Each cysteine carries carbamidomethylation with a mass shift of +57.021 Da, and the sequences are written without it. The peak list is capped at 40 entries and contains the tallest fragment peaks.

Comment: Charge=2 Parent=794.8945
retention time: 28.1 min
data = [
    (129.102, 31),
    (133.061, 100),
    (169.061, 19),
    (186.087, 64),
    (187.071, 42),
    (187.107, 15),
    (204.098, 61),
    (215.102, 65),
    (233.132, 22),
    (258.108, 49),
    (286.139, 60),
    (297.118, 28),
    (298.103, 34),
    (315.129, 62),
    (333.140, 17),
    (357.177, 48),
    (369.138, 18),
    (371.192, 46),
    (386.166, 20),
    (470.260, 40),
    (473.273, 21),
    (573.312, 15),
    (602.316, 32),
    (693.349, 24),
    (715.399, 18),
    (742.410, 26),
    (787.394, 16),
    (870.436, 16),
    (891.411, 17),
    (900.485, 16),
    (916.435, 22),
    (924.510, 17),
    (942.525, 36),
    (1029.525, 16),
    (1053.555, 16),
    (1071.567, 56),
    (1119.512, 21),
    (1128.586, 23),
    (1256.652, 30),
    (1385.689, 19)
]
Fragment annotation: 133.061 (y1 +N) | 204.098 (y2 +A) | 333.140 (y3 +E) | 215.102 (b2 +VD) | 286.139 (b3 +A) | 357.177 (b4 +A) | 470.260 (b5 +L) | 742.410 (b8 +KGS) | 942.525 (b10 +SL) | 1071.567 (b11 +E) | 1128.586 (b12 +G) | 1256.652 (b13 +Q) | 1385.689 (b14 +E) | 693.349 (b14(2+)) | 186.087 (y2-H2O) | 187.071 (y2-NH3) | 315.129 (y3-H2O) | 924.510 (b10-H2O) | 1053.555 (b11-H2O) | 187.107 (a2) | 258.108 (int. QE) | 371.192 (int. DAAL) | 386.166 (int. GQEA)
Peptide call: VDAALKGSSLEGQEAN
Confidence in the match: 99%
Not ruled out: -
Modified residues: none
Cleavages seen: 11 of 15
Protein match: Ribitol kinase (SMACR_02408, A0A8S8ZFG8)
Protein positions: 581-596
Protein's organism: Sordaria macrospora
Measured neutral mass: 1587.774 Da

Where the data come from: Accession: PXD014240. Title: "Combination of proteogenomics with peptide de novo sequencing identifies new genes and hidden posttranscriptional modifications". The sample analysed here came from Sordaria macrospora. Sample details: strain: R19027 (wild type); genotype: wild type; genome: PRJNA391581; material: mycelium; time: 7 days; medium: BMM liquid medium; method: trypsin digestion, pH 8. Peptides were generated by digestion with trypsin.